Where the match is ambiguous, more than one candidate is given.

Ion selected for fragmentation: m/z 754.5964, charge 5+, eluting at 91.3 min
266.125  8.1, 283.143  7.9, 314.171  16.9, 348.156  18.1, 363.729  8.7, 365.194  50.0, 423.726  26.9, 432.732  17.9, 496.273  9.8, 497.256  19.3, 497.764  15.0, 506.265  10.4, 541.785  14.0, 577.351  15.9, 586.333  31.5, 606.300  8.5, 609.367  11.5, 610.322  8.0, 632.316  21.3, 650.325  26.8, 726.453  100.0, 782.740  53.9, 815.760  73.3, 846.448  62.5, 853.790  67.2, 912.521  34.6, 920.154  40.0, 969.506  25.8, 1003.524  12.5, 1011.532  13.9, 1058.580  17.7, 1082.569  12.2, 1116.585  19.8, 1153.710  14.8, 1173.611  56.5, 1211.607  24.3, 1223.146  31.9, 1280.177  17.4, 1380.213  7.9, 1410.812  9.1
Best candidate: VHQPSTLTFAELVDDYEHYIKEGLEKPVEIIR (0.90)
Theoretical neutral mass: 3767.9410 Da | Intensity explained: 78% | Backbone bonds with an ion: 13 of 31 | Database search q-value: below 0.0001 | Measured neutral mass: 3767.946 Da | Order not fixed by the main ion series: V1-Q3, P4-T6, L7-T8, Y16-E17, H18-I20, K21-E22, G23-K26, P27-R32
Marked peaks:
726.45  y6
363.73  y6^2
1153.71  y10
577.35  y10^2
1410.81  y12
912.52  y15^2
1058.58  y17^2
1173.61  y19^2
782.74  y19^3
1223.15  y20^2
815.76  y20^3
920.15  y23^3
365.19  b3
650.33  b6
432.73  b8^2
1011.53  b9
506.27  b9^2
1082.57  b10
541.79  b10^2
1211.61  b11
606.30  b11^2
632.32  b6-H2O
846.45  b8-H2O
423.73  b8-H2O^2
497.26  b9-H2O^2
266.13  HQ internal
314.17  AEL internal
348.16  FAE internal

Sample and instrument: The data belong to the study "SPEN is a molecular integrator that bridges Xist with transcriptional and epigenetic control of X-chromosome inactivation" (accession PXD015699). The biological material was derived from Mus musculus. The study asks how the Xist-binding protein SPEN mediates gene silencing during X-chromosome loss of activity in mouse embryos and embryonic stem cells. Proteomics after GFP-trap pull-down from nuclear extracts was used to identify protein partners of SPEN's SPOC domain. Sample details: material: nuclear extract; extract: GFP-trap immunoprecipitate. The peptides come from proteins digested with trypsin. These are HCD spectra acquired on Q Exactive HF-X.